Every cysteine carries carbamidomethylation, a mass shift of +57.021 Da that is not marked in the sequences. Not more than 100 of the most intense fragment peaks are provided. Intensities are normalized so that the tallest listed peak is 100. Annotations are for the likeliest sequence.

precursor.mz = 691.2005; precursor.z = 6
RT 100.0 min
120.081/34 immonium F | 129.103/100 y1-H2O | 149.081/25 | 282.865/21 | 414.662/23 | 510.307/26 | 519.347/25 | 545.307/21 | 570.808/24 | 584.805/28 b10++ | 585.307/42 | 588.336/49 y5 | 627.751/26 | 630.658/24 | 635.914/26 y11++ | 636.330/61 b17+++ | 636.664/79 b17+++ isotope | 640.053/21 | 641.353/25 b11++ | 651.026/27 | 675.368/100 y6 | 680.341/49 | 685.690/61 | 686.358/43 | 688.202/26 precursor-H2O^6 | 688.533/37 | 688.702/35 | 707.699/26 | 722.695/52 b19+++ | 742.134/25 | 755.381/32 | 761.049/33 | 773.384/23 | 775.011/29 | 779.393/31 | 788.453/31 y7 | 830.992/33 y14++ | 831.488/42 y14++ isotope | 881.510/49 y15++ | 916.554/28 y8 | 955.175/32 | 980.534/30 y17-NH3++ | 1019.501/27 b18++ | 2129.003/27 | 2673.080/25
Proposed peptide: DENRKLGNQIISSIHSNMQNTTDQFKLLKISVDQVK
Assignment confidence: good
Monoisotopic mass: 4141.1590 Da
Intensity explained: 50%
Organism: Trichoplusia ni
Precursor neutral mass: 4141.159 Da
Order taken from the database: D1-I10, S12-N17, N20-T21, D23-F25, K26-L28, V32-K36

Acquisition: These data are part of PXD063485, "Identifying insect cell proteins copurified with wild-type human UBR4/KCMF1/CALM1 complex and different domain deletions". Biological source: Trichoplusia ni. Sample details: strain: High Five cells; material: purified recombinant human UBR4/KCMF1/CALM1 complex with copurified insect proteins; extract: HisTrap affinity and size-exclusion purification. The enzyme used for digestion was Asp-N. MS instrument: Orbitrap Exploris 480 | fragmentation: HCD.